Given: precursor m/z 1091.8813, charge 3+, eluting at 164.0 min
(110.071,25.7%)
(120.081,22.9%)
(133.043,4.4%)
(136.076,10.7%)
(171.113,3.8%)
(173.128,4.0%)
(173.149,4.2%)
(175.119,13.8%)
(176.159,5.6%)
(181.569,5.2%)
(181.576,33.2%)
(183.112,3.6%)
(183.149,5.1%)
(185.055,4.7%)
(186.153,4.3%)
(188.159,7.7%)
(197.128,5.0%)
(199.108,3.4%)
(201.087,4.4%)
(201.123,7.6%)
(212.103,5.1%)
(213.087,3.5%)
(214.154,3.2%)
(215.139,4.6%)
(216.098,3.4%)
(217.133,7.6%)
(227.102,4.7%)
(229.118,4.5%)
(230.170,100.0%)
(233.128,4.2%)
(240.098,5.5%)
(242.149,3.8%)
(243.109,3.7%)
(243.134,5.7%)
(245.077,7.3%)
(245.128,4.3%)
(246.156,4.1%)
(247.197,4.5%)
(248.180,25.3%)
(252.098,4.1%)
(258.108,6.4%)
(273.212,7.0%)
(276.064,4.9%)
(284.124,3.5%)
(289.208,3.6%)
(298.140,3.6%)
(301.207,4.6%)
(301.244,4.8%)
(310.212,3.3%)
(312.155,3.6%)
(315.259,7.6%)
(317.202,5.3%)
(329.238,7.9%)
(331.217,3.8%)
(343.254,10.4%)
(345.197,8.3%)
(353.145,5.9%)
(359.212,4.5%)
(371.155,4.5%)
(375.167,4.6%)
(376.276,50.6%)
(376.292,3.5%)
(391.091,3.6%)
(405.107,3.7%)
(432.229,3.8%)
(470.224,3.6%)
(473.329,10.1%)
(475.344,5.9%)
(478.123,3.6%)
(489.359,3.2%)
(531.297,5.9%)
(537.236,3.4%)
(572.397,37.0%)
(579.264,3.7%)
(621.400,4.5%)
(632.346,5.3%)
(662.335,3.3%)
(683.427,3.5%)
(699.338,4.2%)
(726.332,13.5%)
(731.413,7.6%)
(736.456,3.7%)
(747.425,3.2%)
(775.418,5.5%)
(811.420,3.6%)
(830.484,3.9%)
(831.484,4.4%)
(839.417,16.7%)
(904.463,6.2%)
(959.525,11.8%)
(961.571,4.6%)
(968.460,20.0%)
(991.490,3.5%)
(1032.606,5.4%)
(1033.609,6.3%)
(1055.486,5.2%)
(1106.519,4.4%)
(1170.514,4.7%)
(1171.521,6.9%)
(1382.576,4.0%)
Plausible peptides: {"[+229.1629]-DM[+15.9949]SFLESDC[+57.0215]DEQLLITVAFNQPVK[+229.1629]": "firm"}
Formula: C138[13C]8H231N31[15N]2O47S2; Cleavages seen: 12 of 23; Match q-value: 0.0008; Source protein: Thioredoxin-like protein 1 (Txnl1, Q8CDN6); Organism: Mus musculus; Observed mass: 3272.622 Da
Fragment assignments: 120.081 -> immonium F, 133.043 -> immonium C(cam), 230.170 -> tag ion, 317.202 -> a1, 345.197 -> b1, 376.276 -> y1, 391.091 -> DC[+57.0215]D internal, 405.107 -> C[+57.0215]DE internal, 475.344 -> y2, 478.123 -> SDC[+57.0215]D internal, 572.397 -> y3, 579.264 -> b3, 662.335 -> b4-CH4SO, 683.427 -> y4-NH3, 726.332 -> b4, 775.418 -> b5-CH4SO, 811.420 -> a5, 839.417 -> b5, 904.463 -> b6-CH4SO, 961.571 -> y6, 968.460 -> b6, 991.490 -> b7-CH4SO, 1032.606 -> y7, 1033.609 -> y7 isotope, 1055.486 -> b7, 1106.519 -> b8-CH4SO, 1170.514 -> b8

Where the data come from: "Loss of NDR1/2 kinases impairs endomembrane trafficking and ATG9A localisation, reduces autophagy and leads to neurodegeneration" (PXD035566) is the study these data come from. This one is from Mus musculus. Conditions of this sample: strain: C57BL/6J background; material: hippocampus; time: postnatal day 20; extract: total proteome (phospho-enrichment flow-through), high-pH reversed-phase fraction; tmt mix: 5 control and 5 Ndr1/2 double knockout hippocampi; fraction: high-pH fraction 4. The digestion used trypsin. The instrument in this experiment was Orbitrap Eclipse; ions were fragmented by HCD.